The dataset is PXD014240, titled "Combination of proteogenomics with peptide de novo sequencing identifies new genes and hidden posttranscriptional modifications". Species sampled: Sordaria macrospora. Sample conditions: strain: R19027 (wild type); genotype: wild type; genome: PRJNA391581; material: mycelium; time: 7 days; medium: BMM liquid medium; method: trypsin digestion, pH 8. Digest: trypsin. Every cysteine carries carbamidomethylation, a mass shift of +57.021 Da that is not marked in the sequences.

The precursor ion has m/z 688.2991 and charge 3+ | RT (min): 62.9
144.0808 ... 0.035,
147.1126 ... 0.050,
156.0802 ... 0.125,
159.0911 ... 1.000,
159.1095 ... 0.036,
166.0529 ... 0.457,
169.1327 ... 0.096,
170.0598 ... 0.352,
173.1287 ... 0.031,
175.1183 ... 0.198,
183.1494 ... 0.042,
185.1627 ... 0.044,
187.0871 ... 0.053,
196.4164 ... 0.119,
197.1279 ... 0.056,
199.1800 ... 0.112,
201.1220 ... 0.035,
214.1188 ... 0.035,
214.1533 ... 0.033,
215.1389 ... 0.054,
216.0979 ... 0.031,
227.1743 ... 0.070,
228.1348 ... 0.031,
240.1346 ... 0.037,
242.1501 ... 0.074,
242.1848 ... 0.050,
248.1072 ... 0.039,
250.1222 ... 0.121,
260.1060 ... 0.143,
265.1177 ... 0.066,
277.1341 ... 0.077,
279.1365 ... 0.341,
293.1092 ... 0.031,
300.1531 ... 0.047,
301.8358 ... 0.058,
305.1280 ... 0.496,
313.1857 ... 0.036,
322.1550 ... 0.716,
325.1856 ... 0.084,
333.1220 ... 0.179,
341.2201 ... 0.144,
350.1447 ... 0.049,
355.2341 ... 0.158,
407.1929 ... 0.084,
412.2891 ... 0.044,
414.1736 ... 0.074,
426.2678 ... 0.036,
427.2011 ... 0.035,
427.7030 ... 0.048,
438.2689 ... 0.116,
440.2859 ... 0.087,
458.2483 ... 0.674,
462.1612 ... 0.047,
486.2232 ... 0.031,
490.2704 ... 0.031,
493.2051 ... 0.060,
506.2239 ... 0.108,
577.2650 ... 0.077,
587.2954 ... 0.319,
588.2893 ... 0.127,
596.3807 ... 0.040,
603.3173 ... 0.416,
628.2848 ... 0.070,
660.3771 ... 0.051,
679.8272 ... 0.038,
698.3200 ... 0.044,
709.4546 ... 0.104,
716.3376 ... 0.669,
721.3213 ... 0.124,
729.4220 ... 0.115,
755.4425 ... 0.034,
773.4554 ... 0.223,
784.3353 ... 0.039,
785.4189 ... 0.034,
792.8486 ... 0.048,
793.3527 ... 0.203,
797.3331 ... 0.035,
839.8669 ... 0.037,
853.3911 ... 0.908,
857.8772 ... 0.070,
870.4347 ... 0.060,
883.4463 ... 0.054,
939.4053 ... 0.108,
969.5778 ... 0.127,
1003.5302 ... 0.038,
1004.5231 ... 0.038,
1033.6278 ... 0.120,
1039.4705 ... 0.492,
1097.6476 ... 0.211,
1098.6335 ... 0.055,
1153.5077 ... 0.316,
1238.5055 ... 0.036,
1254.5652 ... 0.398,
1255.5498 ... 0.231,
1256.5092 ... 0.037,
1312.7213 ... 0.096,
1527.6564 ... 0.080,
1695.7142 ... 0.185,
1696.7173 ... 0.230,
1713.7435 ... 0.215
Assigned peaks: [(159.09, "Imm-W"), (175.12, "y1"), (216.10, "int(TN)"), (322.16, "a2"), (350.14, "b2"), (427.20, "y6++"), (458.25, "y3"), (493.21, "int(HEEP)"), (577.27, "y8++"), (587.30, "y4"), (698.32, "y5-H2O"), (716.34, "y5"), (784.34, "y12-NH3++"), (792.85, "y12++"), (853.39, "y6"), (1039.47, "y7"), (1153.51, "y8"), (1254.57, "y9"), (1527.66, "y11"), (1695.71, "y13-H2O"), (1696.72, "y13-NH3"), (1713.74, "y13")]
Peptide matches:
#1 WYEGSWTNWHEEPWR	secure, 99%
Mods: none
Formula: C98H119N25O26
Calculated monoisotopic mass: 2061.8758 Da
Protein: Nudix hydrolase domain-containing protein (SMACR_02994, A0A8S8ZYE7)
Protein positions: 290-304
Observed mass: 2061.875 Da
Stretches of unproven order: W1-Y2, S5-W6, P13-W14